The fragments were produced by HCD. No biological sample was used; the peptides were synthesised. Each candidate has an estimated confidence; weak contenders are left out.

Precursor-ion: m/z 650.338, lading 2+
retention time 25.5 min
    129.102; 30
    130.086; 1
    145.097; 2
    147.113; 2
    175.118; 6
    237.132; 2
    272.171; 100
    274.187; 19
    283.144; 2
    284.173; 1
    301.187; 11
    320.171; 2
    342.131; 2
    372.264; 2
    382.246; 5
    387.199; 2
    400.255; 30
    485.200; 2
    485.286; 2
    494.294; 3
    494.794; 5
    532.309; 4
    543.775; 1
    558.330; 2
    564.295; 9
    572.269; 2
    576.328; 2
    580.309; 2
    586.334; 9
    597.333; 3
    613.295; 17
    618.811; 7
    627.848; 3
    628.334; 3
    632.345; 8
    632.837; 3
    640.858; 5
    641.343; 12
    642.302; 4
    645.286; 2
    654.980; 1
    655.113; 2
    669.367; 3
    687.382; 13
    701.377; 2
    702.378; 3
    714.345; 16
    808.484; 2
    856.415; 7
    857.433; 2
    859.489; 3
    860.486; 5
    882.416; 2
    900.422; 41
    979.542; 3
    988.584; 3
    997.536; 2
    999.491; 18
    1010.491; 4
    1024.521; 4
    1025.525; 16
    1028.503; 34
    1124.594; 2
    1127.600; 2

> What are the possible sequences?
TAKVWTPEDPR
Confidence: very strong

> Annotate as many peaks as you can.
145.097 is a2, 175.118 is y1, 272.171 is y2, 301.187 is b3, 342.131 is internal-PED, 382.246 is b4-H2O, 387.199 is y3, 400.255 is b4, 485.286 is internal-AKVW, 564.295 is y9++, 586.334 is b5, 613.295 is y5, 669.367 is b6-H2O, 687.382 is b6, 714.345 is y6, 882.416 is y7-H2O, 900.422 is y7, 999.491 is y8, 1010.491 is b9-H2O, 1028.503 is b9

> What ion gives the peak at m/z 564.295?
The peak at m/z 564.295 belongs to y9++, i.e. the last 9 residues (KVWTPEDPR), charge 2+.